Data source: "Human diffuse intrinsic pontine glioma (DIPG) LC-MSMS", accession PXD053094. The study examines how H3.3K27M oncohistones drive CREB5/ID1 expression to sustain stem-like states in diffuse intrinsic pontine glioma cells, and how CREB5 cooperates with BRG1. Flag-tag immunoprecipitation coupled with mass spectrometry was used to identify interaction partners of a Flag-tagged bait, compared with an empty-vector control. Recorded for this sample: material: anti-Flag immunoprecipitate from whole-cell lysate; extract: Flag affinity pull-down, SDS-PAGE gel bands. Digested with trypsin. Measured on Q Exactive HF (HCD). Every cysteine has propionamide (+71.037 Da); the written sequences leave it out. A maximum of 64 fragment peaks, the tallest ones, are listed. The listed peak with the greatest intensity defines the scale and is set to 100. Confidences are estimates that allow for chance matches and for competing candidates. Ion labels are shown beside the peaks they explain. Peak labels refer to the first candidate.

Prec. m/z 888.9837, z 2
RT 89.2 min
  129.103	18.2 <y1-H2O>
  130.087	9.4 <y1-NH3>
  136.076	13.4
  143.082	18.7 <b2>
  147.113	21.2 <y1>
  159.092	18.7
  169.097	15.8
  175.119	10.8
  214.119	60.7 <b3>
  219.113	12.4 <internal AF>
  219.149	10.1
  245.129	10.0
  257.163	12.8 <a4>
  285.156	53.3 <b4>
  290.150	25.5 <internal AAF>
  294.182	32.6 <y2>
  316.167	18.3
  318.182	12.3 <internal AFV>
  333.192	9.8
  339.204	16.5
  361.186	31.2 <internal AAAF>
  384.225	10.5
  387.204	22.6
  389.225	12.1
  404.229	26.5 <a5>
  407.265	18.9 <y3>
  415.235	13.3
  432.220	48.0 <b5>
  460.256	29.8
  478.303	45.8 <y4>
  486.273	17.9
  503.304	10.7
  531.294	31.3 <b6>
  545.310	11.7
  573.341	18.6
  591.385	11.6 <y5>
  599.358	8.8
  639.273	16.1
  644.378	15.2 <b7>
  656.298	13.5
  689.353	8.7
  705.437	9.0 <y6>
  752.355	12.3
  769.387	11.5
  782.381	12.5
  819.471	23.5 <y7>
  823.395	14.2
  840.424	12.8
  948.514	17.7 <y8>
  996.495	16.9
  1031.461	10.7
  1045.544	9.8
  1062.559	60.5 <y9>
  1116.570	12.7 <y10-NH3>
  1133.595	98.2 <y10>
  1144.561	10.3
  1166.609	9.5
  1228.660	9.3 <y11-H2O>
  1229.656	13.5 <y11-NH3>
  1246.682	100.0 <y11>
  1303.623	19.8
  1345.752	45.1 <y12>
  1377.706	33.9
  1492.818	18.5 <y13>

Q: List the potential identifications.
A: AAAAFVLANENNIALFK [high, 99%]

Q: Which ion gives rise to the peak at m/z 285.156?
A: It is b4 at m/z 285.156: the first 4 residues (AAAA), charge 1+.

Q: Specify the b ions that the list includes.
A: b2, b3, b4, b5, b6 and b7.

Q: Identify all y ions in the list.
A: y1, y2, y3, y4, y5, y6, y7, y8, y9, y10, y11, y12 and y13.